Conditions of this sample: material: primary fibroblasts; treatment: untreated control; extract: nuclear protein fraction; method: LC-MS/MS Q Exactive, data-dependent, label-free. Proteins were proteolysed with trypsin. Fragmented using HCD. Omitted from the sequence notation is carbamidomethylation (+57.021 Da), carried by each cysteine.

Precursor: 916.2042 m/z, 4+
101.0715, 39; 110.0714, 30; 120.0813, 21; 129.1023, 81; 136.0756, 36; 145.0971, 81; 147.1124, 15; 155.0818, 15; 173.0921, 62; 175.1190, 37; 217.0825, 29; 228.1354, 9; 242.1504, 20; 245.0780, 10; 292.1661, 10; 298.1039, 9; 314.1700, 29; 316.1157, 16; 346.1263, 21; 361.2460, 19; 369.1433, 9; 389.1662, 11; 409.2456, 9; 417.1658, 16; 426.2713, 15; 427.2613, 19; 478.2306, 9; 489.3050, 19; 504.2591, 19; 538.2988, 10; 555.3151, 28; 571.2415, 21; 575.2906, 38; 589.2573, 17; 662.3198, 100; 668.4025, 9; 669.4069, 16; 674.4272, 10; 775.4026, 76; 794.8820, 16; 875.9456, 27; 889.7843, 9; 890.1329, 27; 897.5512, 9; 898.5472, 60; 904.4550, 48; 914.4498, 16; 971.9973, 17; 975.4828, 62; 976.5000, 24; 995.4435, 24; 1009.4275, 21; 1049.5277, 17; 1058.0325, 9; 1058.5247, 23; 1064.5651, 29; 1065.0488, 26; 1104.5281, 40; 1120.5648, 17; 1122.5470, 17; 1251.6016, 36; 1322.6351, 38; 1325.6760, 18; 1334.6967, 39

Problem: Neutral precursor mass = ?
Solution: Multiplying (m/z − 1.00728) by 4 gives a neutral mass of 3660.788 Da.

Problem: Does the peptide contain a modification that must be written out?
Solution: No reportable modification.

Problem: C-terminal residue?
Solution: R = arginine.

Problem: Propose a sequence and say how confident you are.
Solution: TATDEAYKDPSNLQGKVQKHQAFEAELSANQSR
Match confidence: 99%

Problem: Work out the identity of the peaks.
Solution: 101.07 Imm-Q | 110.07 Imm-H | 120.08 Imm-F | 136.08 Imm-Y | 145.10 a(2) | 155.08 b(2)-H2O | 173.09 b(2) | 175.12 y(1) | 217.08 TD internal | 228.14 NL internal | 242.15 LQ internal | 245.08 DE internal | 292.17 YK internal | 298.10 DEA-H2O internal | 314.17 AEL internal | 316.12 DEA internal | 346.13 TDE internal | 389.17 b(4) | 478.23 AYKD internal | 504.26 y(4) | 571.24 b(6)-H2O | 575.29 y(5) | 589.26 b(6) | 662.32 y(6) | 775.40 y(7) | 889.78 y(24)(3+) | 904.46 y(8) | 972.00 y(17)(2+) | 975.48 y(9) | 995.44 b(9) | 1064.57 y(19)(2+) | 1104.53 y(10) | 1251.60 y(11) | 1322.64 y(12) | 1325.68 y(24)-NH3(2+)